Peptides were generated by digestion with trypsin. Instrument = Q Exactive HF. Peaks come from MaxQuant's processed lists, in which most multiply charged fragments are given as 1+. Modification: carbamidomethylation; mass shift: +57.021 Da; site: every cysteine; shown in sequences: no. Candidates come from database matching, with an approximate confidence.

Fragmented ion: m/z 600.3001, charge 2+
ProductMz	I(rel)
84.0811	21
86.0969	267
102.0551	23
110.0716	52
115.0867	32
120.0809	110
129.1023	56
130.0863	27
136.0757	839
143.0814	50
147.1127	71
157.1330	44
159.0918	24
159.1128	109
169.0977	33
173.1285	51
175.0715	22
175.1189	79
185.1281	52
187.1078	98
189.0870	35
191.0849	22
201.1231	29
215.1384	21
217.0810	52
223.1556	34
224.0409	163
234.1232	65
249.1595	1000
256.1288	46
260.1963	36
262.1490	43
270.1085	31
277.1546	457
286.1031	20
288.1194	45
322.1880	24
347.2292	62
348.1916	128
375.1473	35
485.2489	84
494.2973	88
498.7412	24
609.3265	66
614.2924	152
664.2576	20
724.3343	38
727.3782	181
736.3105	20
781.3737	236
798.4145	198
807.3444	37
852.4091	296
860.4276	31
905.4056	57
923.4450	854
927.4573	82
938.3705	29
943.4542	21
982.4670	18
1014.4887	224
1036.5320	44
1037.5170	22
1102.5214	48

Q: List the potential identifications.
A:
#1 YLAAGDDFSIK - 99%

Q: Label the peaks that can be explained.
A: 84.0811 imm(K-NH3), 86.0969 imm(L/I), 115.0867 int. AA-CO, 120.0809 imm(F), 129.1023 y1-H2O, 130.0863 y1-NH3, 136.0757 imm(Y), 143.0814 int. AA, 147.1127 y1, 157.1330 int. LA-CO, 173.1285 int. SI-CO, 185.1281 int. LA, 201.1231 int. SI, 249.1595 a2, 260.1963 y2, 277.1546 b2, 347.2292 y3, 348.1916 b3, 494.2973 y4, 609.3265 y5, 781.3737 y7, 852.4091 y8, 923.4450 y9, 1036.5320 y10

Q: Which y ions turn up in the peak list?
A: y1, y2, y3, y4, y5, y7, y8, y9 and y10.

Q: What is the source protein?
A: Protein TOPLESS (TPL, Q94AI7), residues 612 to 622 (shared; other genes: 7).